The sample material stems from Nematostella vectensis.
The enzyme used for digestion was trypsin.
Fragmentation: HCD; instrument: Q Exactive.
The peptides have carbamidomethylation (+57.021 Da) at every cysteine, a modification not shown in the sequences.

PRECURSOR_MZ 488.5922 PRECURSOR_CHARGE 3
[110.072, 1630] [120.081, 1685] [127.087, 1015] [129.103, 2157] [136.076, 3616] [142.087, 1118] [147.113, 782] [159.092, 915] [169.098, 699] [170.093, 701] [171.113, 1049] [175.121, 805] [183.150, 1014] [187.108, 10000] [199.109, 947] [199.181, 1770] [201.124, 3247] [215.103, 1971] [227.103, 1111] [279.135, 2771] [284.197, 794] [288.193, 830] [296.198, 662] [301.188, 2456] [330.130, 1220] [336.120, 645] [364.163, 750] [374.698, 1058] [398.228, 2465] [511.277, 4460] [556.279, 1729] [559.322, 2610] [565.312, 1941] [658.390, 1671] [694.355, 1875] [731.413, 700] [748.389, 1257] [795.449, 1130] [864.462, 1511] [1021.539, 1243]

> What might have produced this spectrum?
DVDIPEHVALAER
Confidence: firm

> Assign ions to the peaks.
110.07	immonium H
171.11	VA internal
175.12	y_1
187.11	a_2
199.11	PE-28 internal
215.10	b_2
227.10	PE internal
284.20	VAL internal
330.13	b_3
364.16	PEH internal
398.23	y_7^2+
511.28	y_9^2+
559.32	y_5
658.39	y_6
795.45	y_7
1021.54	y_9

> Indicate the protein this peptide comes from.
Signal transducer and activator of transcription (NEMVEDRAFT_v1g241935, A7S084), residues 52 to 64.

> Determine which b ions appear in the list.
b2 and b3.